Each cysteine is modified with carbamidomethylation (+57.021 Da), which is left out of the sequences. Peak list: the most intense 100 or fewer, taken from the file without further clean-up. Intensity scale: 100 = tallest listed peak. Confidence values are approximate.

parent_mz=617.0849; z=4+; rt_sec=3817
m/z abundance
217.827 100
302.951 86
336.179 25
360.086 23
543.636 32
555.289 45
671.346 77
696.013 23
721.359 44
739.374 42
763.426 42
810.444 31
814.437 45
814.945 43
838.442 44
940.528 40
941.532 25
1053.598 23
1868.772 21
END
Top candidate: SRPVDPSVPFDSKLGVIPNVEGR (probable)
Intensity explained: 60%
Bond coverage: 6 of 22
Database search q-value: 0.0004
Measured neutral mass: 2464.310 Da
Marked peaks:
* 671.35 = y6
* 336.18 = y6^2
* 940.53 = y9
* 1053.60 = y10
* 814.44 = y15^2
* 555.29 = b5
* 739.37 = b7
* 838.44 = b8
* 721.36 = b7-H2O
* 810.44 = a8
* 814.95 = y15^2 13C
* 941.53 = y9 13C

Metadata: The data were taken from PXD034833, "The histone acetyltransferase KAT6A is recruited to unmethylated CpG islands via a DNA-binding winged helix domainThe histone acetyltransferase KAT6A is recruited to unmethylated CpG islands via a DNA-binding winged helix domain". Sample source (organism): Homo sapiens. Sample details: strain: HEK293; material: cells; extract: FLAG immunoprecipitation. Proteolytic enzyme: trypsin. Recorded with HCD fragmentation (instrument: Q Exactive HF).